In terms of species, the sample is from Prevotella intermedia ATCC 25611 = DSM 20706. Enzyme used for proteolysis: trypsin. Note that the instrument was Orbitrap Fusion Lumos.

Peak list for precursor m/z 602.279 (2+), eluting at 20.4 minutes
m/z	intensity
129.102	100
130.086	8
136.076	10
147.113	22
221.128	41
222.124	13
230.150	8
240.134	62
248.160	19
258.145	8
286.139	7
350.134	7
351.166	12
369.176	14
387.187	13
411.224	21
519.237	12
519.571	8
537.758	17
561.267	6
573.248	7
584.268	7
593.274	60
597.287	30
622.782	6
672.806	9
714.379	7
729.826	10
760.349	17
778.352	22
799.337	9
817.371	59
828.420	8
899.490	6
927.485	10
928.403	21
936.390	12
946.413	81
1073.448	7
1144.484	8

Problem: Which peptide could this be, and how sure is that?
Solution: EKEGYGEYTK
How sure: secure

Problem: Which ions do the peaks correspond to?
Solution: 129.102 y1-H2O+, 130.086 y1-NH3+, 136.076 Y immonium, 147.113 y1+, 230.150 a2+, 240.134 b2-H2O+, 248.160 y2+, 258.145 b2+, 350.134 int(EGY), 369.176 b3-H2O+, 387.187 b3+, 411.224 y3+, 537.758 y9++, 593.274 precursor-H2O++, 597.287 y5+, 760.349 y6+, 817.371 y7+, 928.403 y8-H2O+, 946.413 y8+